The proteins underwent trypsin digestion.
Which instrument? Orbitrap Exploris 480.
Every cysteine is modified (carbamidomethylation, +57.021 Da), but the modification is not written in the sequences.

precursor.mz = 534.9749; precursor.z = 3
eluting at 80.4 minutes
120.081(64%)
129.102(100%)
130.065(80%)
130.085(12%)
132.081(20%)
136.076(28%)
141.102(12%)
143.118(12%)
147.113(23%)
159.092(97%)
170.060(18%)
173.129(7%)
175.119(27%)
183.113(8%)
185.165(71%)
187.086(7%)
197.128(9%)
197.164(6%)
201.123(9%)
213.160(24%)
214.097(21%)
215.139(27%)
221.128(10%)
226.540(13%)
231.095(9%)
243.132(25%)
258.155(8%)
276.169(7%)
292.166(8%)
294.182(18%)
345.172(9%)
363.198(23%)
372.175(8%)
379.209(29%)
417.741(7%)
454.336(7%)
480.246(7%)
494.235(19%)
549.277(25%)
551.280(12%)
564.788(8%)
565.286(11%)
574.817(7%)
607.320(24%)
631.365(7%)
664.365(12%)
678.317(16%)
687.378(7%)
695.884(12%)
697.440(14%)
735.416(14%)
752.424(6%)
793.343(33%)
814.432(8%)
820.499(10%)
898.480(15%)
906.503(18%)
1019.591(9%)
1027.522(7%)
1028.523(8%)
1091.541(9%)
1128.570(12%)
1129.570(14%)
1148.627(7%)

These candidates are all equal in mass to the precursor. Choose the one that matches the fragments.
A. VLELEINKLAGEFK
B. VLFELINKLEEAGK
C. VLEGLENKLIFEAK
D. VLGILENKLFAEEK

Option A. Matched b and y fragment ions: 13 for A, 4 for B, 5 for C and 4 for D.

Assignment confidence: 99%
Peaks accounted for: {"147.11": "y1", "294.18": "y2", "480.25": "y4", "551.28": "y5", "664.37": "y6", "906.50": "y8", "1019.59": "y9", "1148.63": "y10", "574.82": "y10^2", "631.37": "y11^2", "695.88": "y12^2", "752.42": "y13^2", "213.16": "b2", "129.10": "y1-H2O", "130.09": "y1-NH3", "276.17": "y2-H2O", "687.38": "y12-NH3^2", "185.17": "a2", "372.18": "internal ELE", "120.08": "immonium F"}
Probably mixed in: WWVTEYKIDGFR/3 at m/z 533.94, with y1 175.12, y3 379.21, y4 494.24, y5 607.32, y6 735.42, y7 898.48, y8 1027.52, y9 1128.57